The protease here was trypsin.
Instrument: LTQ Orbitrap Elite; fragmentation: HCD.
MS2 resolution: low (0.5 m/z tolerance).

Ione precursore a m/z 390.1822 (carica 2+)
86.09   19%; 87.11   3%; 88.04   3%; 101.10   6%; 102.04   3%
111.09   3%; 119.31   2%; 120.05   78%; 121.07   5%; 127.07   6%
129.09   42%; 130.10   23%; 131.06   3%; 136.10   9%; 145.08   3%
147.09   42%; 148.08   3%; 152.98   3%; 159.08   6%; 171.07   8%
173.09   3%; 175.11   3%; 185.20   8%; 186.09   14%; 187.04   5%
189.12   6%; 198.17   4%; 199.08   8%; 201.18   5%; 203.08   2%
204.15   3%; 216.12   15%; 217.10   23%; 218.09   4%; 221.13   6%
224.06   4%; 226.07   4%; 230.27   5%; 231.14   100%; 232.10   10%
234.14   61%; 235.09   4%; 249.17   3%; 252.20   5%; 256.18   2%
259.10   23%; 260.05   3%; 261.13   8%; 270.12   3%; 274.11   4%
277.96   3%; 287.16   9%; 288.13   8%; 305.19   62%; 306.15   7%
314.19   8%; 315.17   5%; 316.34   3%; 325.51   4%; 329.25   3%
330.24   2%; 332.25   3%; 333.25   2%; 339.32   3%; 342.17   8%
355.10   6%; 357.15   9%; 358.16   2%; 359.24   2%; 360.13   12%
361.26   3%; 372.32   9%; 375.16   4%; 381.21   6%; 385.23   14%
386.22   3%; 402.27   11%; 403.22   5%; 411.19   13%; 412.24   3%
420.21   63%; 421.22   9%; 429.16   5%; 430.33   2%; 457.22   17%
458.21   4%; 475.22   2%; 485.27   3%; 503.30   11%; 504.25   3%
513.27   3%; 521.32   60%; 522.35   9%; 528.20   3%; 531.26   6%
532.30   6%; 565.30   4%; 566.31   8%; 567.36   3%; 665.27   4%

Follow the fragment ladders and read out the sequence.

With a charge of 2+, the precursor at m/z 390.1822 amounts to 778.350 Da as a neutral molecule.

y ladder from the C-terminus, baseline water + proton = 19.018:
y1 147.09: +128.07 = K/Q
y2 234.14: +87.05 = S
y3 305.19: +71.05 = A
y4 420.21: +115.02 = D
y5 521.32: +101.11 = T
Going from the last y ion to the whole peptide (MH+): 258.04 = possibly E + E

Beginning at a proton (1.007), read the b ions from the N-terminus:
b2 259.10: +258.09 = possibly E + E
b3 360.13: +101.03 = T
b4 475.22: +115.09 = D
Whole peptide (MH+, less water) minus the last b ion: 286.13 = an unread stretch

These steps get as far as <gap 258.09>TDAS(K/Q), leaving the gaps open.

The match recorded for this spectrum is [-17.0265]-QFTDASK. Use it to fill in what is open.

258.09: [-17.0265]-QF, 258.100 by calculation
Total: 778.350 Da calculated, 778.350 Da from the precursor.

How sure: 99%
Annotation: 147.09 y1 | 234.14 y2 | 305.19 y3 | 420.21 y4 | 521.32 y5 | 259.10 b2 | 360.13 b3 | 475.22 b4 | 129.09 y1-H2O | 216.12 y2-H2O | 217.10 y2-NH3 | 287.16 y3-H2O | 342.17 b3-H2O | 457.22 b4-H2O | 528.20 b5-H2O | 231.14 a2 | 332.25 a3 | 120.05 imm F | 361.26 b3 isotope | 421.22 y4 isotope | 522.35 y5 isotope